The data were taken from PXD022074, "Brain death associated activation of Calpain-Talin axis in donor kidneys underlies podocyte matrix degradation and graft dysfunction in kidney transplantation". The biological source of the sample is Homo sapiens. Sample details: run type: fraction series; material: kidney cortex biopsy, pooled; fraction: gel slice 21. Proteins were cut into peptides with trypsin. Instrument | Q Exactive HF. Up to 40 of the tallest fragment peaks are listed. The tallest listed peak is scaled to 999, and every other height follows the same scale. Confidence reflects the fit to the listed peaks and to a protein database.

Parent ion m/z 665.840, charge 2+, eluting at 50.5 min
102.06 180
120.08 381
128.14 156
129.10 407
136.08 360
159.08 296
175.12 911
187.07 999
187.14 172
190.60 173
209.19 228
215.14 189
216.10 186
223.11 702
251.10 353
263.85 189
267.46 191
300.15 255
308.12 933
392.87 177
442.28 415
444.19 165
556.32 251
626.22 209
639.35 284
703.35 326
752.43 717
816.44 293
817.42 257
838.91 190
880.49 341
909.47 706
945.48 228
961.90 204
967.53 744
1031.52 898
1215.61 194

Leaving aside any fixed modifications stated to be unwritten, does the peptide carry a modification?
Affirmative: oxidation on M7.

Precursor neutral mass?
The value is 1329.665 Da, the product of (m/z − 1.00728) and 2.

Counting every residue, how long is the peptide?
12 amino acid residues.

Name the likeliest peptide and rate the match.
DALSQLM[Oxidation]NGPIR
Chance of being right: 0.99

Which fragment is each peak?
159.08 (a2), 175.12 (y1), 187.07 (b2), 300.15 (b3), 442.28 (y4), 556.32 (y5), 703.35 (y6), 816.44 (y7), 967.53 (y9-CH4SO)

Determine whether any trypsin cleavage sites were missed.
Zero.